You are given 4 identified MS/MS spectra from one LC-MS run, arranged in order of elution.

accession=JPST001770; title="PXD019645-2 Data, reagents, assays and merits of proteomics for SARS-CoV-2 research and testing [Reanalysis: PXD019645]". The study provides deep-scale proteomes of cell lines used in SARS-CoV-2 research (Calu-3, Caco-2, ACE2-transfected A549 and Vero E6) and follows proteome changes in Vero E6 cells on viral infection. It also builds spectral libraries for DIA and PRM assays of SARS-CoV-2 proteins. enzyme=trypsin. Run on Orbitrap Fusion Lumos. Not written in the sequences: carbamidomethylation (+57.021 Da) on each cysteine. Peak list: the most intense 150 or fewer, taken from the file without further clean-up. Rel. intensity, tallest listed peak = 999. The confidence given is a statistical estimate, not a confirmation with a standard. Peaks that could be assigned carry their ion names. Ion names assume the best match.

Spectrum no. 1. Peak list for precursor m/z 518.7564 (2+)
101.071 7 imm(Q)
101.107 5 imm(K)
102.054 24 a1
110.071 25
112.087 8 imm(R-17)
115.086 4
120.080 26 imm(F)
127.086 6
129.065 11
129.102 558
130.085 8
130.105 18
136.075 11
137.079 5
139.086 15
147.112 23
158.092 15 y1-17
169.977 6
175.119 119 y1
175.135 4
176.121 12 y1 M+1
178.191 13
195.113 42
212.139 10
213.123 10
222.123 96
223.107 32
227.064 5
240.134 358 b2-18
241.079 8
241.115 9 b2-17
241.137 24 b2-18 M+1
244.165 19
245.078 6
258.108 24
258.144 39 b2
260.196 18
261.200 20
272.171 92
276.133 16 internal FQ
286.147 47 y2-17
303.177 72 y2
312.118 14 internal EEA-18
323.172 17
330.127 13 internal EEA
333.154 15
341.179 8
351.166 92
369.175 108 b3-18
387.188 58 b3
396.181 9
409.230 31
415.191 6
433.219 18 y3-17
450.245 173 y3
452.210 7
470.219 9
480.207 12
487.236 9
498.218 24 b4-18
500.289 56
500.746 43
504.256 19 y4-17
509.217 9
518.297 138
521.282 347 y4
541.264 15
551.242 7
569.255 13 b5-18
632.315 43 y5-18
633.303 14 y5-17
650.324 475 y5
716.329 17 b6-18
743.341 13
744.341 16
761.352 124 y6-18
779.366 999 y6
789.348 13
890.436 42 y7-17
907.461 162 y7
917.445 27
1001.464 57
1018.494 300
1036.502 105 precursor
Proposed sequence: EKEEAFQR (confidence 99%)
Modifications: none
Elemental formula: C44H69N13O16

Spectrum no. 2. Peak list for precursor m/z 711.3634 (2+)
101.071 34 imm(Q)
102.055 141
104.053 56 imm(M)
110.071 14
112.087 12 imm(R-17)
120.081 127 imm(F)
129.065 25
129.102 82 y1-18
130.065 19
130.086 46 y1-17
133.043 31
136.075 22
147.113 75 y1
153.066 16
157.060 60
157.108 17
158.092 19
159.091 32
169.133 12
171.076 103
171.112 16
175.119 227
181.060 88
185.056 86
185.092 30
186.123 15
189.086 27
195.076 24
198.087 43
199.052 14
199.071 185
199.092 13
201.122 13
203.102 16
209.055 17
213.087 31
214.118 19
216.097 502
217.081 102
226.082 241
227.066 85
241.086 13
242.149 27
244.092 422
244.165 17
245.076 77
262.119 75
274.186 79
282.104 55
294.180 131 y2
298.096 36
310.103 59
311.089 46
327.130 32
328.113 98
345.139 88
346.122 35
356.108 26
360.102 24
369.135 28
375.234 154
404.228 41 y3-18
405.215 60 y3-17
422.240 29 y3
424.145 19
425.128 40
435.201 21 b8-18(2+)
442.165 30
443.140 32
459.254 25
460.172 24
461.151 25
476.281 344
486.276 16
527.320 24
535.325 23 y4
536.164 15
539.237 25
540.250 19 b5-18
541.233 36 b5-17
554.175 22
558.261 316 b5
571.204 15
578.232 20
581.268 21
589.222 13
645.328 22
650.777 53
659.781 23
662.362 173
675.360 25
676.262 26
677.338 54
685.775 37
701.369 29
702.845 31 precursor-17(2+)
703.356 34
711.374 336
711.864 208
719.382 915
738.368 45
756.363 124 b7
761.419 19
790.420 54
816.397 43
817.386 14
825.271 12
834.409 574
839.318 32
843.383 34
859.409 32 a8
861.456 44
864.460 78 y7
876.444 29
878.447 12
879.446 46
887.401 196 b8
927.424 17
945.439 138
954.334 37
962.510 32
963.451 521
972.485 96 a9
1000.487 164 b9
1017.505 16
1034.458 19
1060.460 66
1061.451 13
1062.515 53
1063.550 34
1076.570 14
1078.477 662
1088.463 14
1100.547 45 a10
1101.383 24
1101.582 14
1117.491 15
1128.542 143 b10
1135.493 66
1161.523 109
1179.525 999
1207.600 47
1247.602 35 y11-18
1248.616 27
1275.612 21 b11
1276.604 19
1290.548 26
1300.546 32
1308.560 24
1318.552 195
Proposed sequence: RSAQDPTMLQFK (confidence 90%)
Modifications: none
Elemental formula: C61H100N18O19S

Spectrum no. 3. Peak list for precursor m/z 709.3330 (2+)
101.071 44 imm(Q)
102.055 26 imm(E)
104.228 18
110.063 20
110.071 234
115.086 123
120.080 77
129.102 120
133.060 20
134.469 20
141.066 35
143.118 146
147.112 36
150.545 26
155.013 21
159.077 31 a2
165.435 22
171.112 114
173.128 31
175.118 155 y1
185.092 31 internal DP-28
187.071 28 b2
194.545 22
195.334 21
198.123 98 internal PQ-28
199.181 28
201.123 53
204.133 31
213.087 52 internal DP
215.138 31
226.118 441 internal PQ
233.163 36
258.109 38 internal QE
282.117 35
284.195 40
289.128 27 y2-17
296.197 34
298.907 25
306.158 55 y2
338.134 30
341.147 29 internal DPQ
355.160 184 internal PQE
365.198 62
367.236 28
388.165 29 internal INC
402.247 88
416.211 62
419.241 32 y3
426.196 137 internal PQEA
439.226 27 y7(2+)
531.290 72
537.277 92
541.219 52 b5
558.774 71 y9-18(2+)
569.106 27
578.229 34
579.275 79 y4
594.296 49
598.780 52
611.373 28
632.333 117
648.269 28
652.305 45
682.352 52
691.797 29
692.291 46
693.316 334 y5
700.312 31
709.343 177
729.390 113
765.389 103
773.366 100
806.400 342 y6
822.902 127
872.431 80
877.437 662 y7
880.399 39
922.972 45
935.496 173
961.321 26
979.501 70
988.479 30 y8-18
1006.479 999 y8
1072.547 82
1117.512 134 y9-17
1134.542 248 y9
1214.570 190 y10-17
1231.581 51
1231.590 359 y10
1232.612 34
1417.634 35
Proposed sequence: ADPQEAINCLMR (confidence 99%)
Modifications: only the fixed ones
Elemental formula: C57H96N18O20S2
Probable second peptide in the scan: AVLTVVKDDDHGILDQFSR [z=3] - 171.112 [b2] | 284.195 [b3] | 537.277 [y4] | 652.305 [y5] | 765.389 [y6] | 935.496 [y8] | 1072.547 [y9] | 1417.634 [y12]

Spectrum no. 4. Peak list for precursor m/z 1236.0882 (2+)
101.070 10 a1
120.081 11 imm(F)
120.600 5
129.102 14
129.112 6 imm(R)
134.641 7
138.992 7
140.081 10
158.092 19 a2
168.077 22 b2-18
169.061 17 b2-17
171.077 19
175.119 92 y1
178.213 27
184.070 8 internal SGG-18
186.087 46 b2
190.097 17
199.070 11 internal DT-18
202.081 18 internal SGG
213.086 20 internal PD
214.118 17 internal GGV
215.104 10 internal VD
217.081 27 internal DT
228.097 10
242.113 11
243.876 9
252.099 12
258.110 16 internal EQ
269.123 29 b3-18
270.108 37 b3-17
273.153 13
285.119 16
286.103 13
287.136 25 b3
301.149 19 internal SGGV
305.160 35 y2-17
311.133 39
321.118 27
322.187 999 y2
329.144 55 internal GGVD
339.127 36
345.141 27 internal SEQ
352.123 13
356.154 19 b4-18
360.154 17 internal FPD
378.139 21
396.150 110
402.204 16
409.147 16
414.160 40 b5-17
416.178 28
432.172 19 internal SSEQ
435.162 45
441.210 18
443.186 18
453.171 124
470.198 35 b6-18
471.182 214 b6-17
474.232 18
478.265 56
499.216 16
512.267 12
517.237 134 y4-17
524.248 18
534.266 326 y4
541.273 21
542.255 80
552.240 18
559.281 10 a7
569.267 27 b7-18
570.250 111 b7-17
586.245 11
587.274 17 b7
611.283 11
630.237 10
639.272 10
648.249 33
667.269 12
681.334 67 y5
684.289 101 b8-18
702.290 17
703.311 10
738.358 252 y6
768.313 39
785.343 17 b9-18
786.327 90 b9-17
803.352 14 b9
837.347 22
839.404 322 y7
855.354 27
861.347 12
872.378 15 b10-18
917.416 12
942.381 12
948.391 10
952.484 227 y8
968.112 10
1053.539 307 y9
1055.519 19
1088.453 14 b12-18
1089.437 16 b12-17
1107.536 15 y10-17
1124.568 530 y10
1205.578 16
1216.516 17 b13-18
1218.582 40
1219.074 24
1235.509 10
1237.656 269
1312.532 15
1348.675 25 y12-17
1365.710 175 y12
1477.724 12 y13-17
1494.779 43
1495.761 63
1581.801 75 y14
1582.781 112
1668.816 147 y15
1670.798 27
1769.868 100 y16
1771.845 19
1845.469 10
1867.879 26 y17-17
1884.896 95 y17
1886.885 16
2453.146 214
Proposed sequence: QGTSGGVDTSSEQIATLTGFPDFR (confidence 99%)
Modifications: none
Elemental formula: C105H163N29O40